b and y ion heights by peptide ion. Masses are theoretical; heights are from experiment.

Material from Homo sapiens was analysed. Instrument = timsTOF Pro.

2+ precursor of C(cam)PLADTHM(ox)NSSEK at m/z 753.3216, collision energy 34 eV
363.187 : 629 y3
371.175 : 431 b3
442.212 : 999 b4
557.239 : 586 b5
848.357 : 327 y7
1064.431 : 612 y9

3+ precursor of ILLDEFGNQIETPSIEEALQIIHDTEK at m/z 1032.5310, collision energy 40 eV
455.286 : 598 b4
492.261 : 559 y8++
584.322 : 289 y10++
584.329 : 999 b5
731.397 : 473 b6
742.373 : 664 y6
788.419 : 256 b7
855.457 : 848 y7
861.949 : 296 y15++
902.462 : 493 b8
912.473 : 723 y16++
976.994 : 519 y17++
1033.536 : 782 y18++
1143.604 : 145 b10
1154.587 : 381 y20++
1183.098 : 526 y21++
1256.632 : 789 y22++
1272.647 : 315 b11
1321.153 : 434 y23++
1378.667 : 683 y24++

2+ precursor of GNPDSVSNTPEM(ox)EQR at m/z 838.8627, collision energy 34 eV
570.252 : 634 b6
805.351 : 86 y6
872.374 : 768 b9
906.399 : 451 y7
1098.470 : 999 b11
1107.474 : 480 y9

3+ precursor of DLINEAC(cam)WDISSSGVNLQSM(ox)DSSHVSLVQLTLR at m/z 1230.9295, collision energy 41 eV
342.202 : 551 b3
389.251 : 695 y3
585.288 : 576 b5
630.393 : 200 y5
656.325 : 400 b6
816.356 : 903 b7
908.965 : 424 y16++
965.507 : 503 y17++
1022.528 : 631 y18++
1028.646 : 336 y9
1072.062 : 999 y19++
1100.573 : 727 y20++
1165.705 : 80 y10
1230.546 : 176 b10
1404.610 : 647 b12

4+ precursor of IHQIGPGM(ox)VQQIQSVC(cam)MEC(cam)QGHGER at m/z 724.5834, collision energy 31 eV
251.150 : 412 b2
352.198 : 260 b7++
361.183 : 224 y3
379.209 : 272 b3
425.716 : 999 b8++
475.250 : 394 b9++
492.293 : 394 b4
539.279 : 176 b10++
549.314 : 333 b5
552.221 : 400 y9++
555.263 : 191 y5
603.308 : 736 b11++
632.237 : 109 y10++
659.850 : 248 b12++
681.771 : 288 y11++
683.322 : 151 y6
703.389 : 257 b7
723.880 : 245 b13++
725.287 : 415 y12++
789.316 : 351 y13++
845.858 : 297 y14++
850.424 : 148 b8
909.888 : 379 y15++
949.492 : 145 b9
972.395 : 164 y8
973.917 : 200 y16++
1023.451 : 209 y17++
1077.551 : 194 b10
1103.436 : 173 y9
1205.609 : 88 b11
1263.466 : 160 y10
1318.694 : 209 b12

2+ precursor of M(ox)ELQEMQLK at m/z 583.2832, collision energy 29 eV
260.197 : 403 y2
277.085 : 350 b2
388.255 : 262 y3
390.169 : 428 b3
518.228 : 256 b4
519.296 : 599 y4
647.271 : 219 b5
648.339 : 549 y5
776.397 : 734 y6
778.311 : 184 b6
889.481 : 999 y7
906.370 : 165 b7
1018.524 : 403 y8
1019.454 : 119 b8

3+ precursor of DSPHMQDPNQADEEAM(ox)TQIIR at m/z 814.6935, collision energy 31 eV
529.346 : 280 y4
575.733 : 382 b10++
611.251 : 999 b11++
733.286 : 382 b13++
777.429 : 401 y6
797.807 : 910 b14++
816.388 : 687 y14++
848.466 : 305 y7
1336.522 : 694 b12